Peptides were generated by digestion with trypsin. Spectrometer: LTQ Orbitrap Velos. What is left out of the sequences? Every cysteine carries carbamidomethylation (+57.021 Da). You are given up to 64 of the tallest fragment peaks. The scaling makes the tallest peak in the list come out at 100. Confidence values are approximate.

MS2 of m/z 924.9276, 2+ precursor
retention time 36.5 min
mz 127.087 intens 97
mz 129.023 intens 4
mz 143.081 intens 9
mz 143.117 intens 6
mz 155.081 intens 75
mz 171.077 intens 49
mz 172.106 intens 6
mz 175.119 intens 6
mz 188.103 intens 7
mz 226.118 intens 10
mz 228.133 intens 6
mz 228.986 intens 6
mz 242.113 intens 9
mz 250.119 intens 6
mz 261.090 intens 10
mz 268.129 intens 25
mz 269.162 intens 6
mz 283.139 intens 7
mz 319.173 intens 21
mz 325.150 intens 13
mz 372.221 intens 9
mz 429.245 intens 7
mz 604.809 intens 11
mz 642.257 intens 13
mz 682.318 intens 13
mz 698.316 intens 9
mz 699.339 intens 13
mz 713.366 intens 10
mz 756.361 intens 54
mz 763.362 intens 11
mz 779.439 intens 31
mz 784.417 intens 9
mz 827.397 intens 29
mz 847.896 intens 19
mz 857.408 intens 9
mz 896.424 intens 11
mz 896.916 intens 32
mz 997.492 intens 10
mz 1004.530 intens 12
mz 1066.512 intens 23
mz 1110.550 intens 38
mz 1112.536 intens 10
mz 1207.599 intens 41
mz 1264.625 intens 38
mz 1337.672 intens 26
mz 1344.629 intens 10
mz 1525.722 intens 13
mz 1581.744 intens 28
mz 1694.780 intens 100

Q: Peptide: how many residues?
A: Residues: 20.

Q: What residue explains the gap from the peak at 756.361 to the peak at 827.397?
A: Spacing 71.036 -> alanine (A), residue mass 71.037.

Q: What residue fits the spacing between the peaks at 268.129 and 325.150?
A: The residue mass of glycine (G) is 57.021, which matches the gap of 57.021.

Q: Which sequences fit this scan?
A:
1) GPP[Oxidation]GP[Oxidation]M[Oxidation]GPP[Oxidation]GLAGPPGESGR (fairly confident)

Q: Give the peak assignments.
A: 127.09 a2, 143.08 internal-P[Oxidation]G-CO, 155.08 b2, 171.08 internal-P[Oxidation]G, 175.12 y1, 226.12 internal-AGP, 250.12 b3-H2O, 261.09 internal-P[Oxidation]M[Oxidation], 268.13 b3, 319.17 y3, 325.15 b4, 642.26 b7, 682.32 y7-NH3, 699.34 y7, 756.36 y8, 827.40 y9, 847.90 y18²⁺, 896.42 y19²⁺, 997.49 y11, 1110.55 y12, 1207.60 y13, 1264.63 y14, 1344.63 b15, 1581.74 y17, 1694.78 y18

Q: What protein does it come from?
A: Collagen alpha-1(I) chain (COL1A1, P02452), residues 995 to 1014.

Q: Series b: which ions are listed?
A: b2, b3, b4, b7 and b15.